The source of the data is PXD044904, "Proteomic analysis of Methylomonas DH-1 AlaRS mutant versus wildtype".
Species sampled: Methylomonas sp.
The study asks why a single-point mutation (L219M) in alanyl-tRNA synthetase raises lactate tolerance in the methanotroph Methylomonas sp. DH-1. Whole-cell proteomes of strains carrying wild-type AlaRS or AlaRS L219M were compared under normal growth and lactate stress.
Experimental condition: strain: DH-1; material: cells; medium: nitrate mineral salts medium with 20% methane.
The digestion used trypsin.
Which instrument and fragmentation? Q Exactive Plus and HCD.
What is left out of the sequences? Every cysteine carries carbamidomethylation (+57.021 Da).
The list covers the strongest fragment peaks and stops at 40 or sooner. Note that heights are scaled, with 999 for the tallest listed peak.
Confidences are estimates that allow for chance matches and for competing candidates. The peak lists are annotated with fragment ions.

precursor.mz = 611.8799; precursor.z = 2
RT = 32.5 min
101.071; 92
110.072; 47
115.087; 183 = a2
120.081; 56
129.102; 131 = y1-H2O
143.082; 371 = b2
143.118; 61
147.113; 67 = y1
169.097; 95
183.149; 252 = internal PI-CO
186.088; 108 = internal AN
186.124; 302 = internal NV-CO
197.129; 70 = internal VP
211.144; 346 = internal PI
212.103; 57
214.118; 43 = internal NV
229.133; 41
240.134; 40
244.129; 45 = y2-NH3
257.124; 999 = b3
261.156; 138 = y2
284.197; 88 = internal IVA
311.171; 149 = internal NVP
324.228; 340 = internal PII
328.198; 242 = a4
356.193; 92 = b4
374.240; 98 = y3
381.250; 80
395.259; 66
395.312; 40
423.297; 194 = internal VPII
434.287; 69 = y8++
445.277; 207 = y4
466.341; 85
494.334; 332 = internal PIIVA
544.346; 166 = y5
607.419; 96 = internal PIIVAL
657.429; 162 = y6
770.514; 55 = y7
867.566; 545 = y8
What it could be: {"AANVPIIVALNK": 0.99}
Mods: none
Molecular formula: C56H99N15O15
Precursor mass error: +0.6 ppm
Backbone bonds with an ion: 10 of 11
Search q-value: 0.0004